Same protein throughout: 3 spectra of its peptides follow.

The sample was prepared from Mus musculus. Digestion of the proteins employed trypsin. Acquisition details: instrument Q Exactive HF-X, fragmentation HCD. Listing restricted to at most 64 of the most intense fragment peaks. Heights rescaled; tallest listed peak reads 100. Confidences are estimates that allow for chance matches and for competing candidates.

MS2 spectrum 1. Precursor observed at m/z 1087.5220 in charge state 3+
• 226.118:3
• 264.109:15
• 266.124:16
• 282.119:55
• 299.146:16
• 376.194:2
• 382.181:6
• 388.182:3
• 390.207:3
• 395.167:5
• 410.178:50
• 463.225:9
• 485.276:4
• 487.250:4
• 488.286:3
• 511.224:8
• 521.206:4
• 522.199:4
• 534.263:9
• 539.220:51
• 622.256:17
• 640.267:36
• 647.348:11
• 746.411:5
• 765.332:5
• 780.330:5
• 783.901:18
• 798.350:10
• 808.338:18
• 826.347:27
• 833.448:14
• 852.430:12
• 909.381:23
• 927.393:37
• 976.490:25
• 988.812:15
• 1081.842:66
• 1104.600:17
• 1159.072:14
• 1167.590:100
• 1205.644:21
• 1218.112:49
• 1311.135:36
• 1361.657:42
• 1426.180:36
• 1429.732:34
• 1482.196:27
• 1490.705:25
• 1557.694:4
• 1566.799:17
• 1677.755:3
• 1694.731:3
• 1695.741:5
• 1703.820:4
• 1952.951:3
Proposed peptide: SGHQETWTPVADFTHHSHTASLSVLASNSR, almost certain, 99%
Matched peaks: y3 +NSR 376.194, y4 +S 463.225, y5 +A 534.263, y6 +L 647.348, y7 +V 746.411, y8 +S 833.448, y11 +ASL 1104.600, y12 +T 1205.644, y14 +SH 1429.732, y15 +H 1566.799, y15²⁺ 783.901, y16²⁺ +H 852.430, y18²⁺ +FT 976.490, y22²⁺ 1167.590, y23²⁺ +T 1218.112, y24²⁺ +W 1311.135, y25²⁺ +T 1361.657, y26²⁺ +E 1426.180, b3 +SGH 282.119, b4 +Q 410.178, b5 +E 539.220, b6 +T 640.267, b7 +W 826.347, b8 +T 927.393, b14 1557.694, y22-NH3²⁺ 1159.072, b3-H2O 264.109, b5-H2O 521.206, b5-NH3 522.199, b6-H2O 622.256, b7-H2O 808.338, b8-H2O 909.381, a4 382.181, a5 511.224, a7 798.350, parent-NH3³⁺ 1081.842, int HQ 266.124, int HQE 395.167

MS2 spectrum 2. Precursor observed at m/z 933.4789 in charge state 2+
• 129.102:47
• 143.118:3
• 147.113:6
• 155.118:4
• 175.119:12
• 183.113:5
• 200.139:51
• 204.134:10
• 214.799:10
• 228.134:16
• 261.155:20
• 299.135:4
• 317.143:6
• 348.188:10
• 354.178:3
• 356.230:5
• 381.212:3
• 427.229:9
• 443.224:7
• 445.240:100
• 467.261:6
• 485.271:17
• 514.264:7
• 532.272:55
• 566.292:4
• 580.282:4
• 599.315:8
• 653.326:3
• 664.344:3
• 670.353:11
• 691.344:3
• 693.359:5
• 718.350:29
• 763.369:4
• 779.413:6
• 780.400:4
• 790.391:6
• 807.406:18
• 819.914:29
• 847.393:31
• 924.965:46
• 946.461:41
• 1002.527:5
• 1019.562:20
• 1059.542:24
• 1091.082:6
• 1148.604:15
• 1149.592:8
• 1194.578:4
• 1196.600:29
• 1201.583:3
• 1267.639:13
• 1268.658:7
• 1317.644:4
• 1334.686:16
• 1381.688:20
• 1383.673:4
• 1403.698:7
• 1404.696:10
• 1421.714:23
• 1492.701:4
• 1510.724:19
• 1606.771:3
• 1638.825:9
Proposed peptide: NIKENAHIVEWSPSGGK, almost certain, 99%
Matched peaks: y1 +K 147.113, y2 +G 204.134, y3 +G 261.155, y4 +S 348.188, y5 +P 445.240, y6 +S 532.272, y7 +W 718.350, y8 +E 847.393, y9 +V 946.461, y10 +I 1059.542, y11 +H 1196.600, y12 +A 1267.639, y13 +N 1381.688, y13²⁺ 691.344, y14 +E 1510.724, y15 +K 1638.825, y15²⁺ 819.914, b2 +NI 228.134, b3 +K 356.230, b4 +E 485.271, b5 +N 599.315, b6 +A 670.353, b7 +H 807.406, b9 +IV 1019.562, b10 +E 1148.604, b11 +W 1334.686, b12 +S 1421.714, y1-H2O 129.102, y5-H2O 427.229, y6-H2O 514.264, b4-H2O 467.261, b6-NH3 653.326, b7-NH3 790.391, b9-NH3 1002.527, b10-NH3²⁺ 566.292, b12-H2O 1403.698, b12-NH3 1404.696, a2 200.139, a7 779.413, parent-NH3²⁺ 924.965, int PSGG 299.135, int KENA 443.224

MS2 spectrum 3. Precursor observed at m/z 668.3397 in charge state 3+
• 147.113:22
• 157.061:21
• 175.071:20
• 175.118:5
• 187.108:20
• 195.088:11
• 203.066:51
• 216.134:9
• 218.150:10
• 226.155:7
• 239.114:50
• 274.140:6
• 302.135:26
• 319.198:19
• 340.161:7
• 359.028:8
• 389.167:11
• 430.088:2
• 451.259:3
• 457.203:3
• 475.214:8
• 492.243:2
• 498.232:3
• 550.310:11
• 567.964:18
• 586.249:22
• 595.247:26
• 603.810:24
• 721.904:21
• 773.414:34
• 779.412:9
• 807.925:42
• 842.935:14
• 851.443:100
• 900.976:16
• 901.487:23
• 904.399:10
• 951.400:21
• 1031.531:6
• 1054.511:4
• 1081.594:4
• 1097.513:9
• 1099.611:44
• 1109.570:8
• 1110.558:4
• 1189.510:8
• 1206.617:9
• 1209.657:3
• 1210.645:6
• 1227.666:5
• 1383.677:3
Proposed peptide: SDVSGDSKQPTKGNSPVTAK, almost certain, 99%
Matched peaks: y1 +K 147.113, y2 +A 218.150, y3 +T 319.198, y8 773.414, y9²⁺ +K 451.259, y11 +PT 1099.611, y11²⁺ 550.310, y12 +Q 1227.666, y14²⁺ +SK 721.904, y15²⁺ +D 779.412, y16²⁺ +G 807.925, y17²⁺ +S 851.443, y17³⁺ 567.964, y18²⁺ +V 900.976, b2 +SD 203.066, b3 +V 302.135, b4 +S 389.167, b9 904.399, y11-H2O 1081.594, y12-H2O 1209.657, y12-NH3 1210.645, y17-NH3²⁺ 842.935, a2 175.071, a3 274.140, int VS 187.108, int SK 216.134

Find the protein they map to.
p21-activated protein kinase-interacting protein 1 (Pak1ip1, Q9DCE5).

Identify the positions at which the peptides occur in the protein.
SGHQETWTPVADFTHHSHTASLSVLASNSR (24-53), NIKENAHIVEWSPSGGK (162-178), SDVSGDSKQPTKGNSPVTAK (347-366).

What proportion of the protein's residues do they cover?
The peptides include 67 of the 382 residues of the protein (18%).